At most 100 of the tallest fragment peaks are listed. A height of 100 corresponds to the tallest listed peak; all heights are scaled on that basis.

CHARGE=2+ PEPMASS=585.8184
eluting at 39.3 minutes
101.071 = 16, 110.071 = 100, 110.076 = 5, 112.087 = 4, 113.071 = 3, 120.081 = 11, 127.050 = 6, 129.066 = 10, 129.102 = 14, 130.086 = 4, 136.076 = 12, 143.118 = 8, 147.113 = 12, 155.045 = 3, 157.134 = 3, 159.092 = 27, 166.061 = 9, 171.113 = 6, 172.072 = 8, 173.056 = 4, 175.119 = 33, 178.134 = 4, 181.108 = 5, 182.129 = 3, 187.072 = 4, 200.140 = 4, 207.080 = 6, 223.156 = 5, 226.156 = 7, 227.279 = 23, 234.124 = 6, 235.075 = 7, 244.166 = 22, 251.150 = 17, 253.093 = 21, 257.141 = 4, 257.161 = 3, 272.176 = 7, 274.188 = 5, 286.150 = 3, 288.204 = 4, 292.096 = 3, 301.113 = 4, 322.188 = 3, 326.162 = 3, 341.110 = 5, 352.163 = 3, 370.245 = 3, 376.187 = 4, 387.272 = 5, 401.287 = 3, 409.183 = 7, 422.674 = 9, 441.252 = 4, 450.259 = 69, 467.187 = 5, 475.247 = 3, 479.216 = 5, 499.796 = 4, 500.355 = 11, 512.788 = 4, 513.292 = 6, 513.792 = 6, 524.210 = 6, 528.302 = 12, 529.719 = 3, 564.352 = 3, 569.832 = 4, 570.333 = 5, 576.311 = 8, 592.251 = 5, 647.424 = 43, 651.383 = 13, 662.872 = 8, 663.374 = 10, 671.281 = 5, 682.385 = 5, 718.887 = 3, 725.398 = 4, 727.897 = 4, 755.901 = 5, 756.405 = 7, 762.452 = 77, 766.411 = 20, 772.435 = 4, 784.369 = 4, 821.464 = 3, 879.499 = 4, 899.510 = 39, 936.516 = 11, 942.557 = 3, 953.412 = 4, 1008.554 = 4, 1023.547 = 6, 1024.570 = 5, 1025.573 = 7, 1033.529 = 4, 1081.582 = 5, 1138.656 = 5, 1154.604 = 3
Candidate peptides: {"N[+0.9840]GVHDFILVR": "99%"}
Modifications: deamidation on N1 | Chemical formula: C53H83N15O15 | Calculated mass: 1169.6193 Da | Error: +2.5 ppm | Share of listed intensity explained: 49% | Measured neutral mass: 1169.622 Da | Residues whose order the peaks leave open: none
Marked peaks: Imm-H at 110.071; Imm-R-NH3 at 112.087; Imm-F at 120.081; b2-H2O at 155.045; b2 at 173.056; y1 at 175.119; int(HD) at 253.093; y2-NH3 at 257.161; y2 at 274.188; int(VHD) at 352.163; y3-NH3 at 370.245; int(DFI) at 376.187; y3 at 387.272; b4 at 409.183; y7-H2O^2+ at 441.252; y7^2+ at 450.259; y8^2+ at 499.796; y4 at 500.355; b5 at 524.210; y9^2+ at 528.302; y5 at 647.424; b6 at 671.281; y6 at 762.452; b7 at 784.369; y7 at 899.510

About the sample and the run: Proteins were cut into peptides with trypsin. Fragmentation used: HCD.